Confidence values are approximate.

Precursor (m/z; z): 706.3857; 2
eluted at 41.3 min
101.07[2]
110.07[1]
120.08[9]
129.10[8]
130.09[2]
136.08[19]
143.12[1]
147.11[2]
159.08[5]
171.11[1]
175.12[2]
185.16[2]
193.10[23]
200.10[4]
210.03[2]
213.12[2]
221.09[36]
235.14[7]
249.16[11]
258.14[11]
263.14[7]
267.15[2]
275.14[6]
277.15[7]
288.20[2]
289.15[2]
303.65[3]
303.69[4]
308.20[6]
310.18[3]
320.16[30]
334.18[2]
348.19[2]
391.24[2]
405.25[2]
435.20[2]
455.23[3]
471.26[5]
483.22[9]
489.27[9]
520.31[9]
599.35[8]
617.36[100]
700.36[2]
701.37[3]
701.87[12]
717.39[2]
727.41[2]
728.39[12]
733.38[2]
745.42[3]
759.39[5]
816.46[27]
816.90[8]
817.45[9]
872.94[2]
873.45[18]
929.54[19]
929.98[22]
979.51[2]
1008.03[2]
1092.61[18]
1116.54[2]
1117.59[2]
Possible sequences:
  GYVYIAQPPLYK - 99%
Formula: C70H102N14O17
Mass error: +1.5 ppm
Bonds covered: 9 of 11
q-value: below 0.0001
Neutral mass: 1410.757 Da
Residues whose order the peaks leave open: G1-Y2, P9-L10
Fragment annotation: 101.07 -> Q immonium | 129.10 -> y1-H2O | 130.09 -> y1-NH3 | 136.08 -> Y immonium | 147.11 -> y1 | 193.10 -> a2 | 200.10 -> int. AQ | 221.09 -> b2 | 235.14 -> int. YV-CO | 249.16 -> int. YI-CO | 263.14 -> int. YV | 277.15 -> int. YI | 308.20 -> int. PPL | 310.18 -> y2 | 320.16 -> b3 | 348.19 -> int. YIA | 405.25 -> y3-H2O | 455.23 -> a4 | 471.26 -> int. PPLY | 483.22 -> b4 | 520.31 -> y4 | 617.36 -> y5 | 728.39 -> y6-NH3 | 745.42 -> y6 | 816.46 -> y7 | 929.54 -> y8 | 1092.61 -> y9

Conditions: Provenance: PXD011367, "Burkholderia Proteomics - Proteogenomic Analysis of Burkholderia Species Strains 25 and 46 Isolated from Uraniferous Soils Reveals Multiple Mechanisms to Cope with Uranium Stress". The sample originates from Burkholderia sp. H5.7(2011). Recorded for this sample: strain: SRS-46; genome: SAMN08567954; material: cells; treatment: uranyl nitrate; dose: 1000 µM uranium; time: 1 day; medium: 4 M medium with 0.04% yeast extract. Digestion: trypsin. MS used: Q Exactive.